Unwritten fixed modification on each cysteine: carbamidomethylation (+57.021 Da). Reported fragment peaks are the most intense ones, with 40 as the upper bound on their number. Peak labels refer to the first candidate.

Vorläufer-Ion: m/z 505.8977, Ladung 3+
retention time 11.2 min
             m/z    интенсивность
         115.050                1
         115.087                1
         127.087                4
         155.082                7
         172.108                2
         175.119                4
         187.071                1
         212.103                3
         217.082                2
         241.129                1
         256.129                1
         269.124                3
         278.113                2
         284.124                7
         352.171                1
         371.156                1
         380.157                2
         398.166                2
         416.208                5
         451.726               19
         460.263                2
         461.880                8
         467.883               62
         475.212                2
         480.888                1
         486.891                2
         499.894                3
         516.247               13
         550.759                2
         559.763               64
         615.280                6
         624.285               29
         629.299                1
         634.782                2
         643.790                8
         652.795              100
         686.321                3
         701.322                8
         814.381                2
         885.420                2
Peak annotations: 115.050 (b(2)) | 127.087 (internal GP-CO) | 155.082 (internal GP) | 175.119 (y(1)) | 187.071 (internal GE) | 212.103 (b(3)) | 217.082 (internal ES) | 241.129 (a(4)) | 269.124 (b(4)) | 284.124 (internal PGE) | 371.156 (internal PGES) | 380.157 (b(5)-H2O) | 398.166 (b(5)) | 416.208 (y(8)²⁺) | 451.726 (y(9)²⁺) | 460.263 (y(3)) | 467.883 (y(14)³⁺) | 486.891 (y(15)³⁺) | 499.894 (prec-H2O³⁺) | 516.247 (y(10)²⁺) | 550.759 (y(11)-H2O²⁺) | 559.763 (y(11)²⁺) | 615.280 (y(12)-H2O²⁺) | 624.285 (y(12)²⁺) | 629.299 (y(5)-NH3) | 643.790 (y(13)-H2O²⁺) | 652.795 (y(13)²⁺) | 686.321 (y(6)-NH3) | 701.322 (y(14)²⁺) | 814.381 (y(8)-NH3) | 885.420 (y(9)-NH3)
Peptide call: GGPGESEAGAGGERER, probability 99%
Mods: none
Theoretical neutral mass: 1514.6710 Da
Neutral mass: 1514.671 Da

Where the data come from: The sample: run type: standard. Ion dissociation was performed by HCD. Source: synthetic peptides.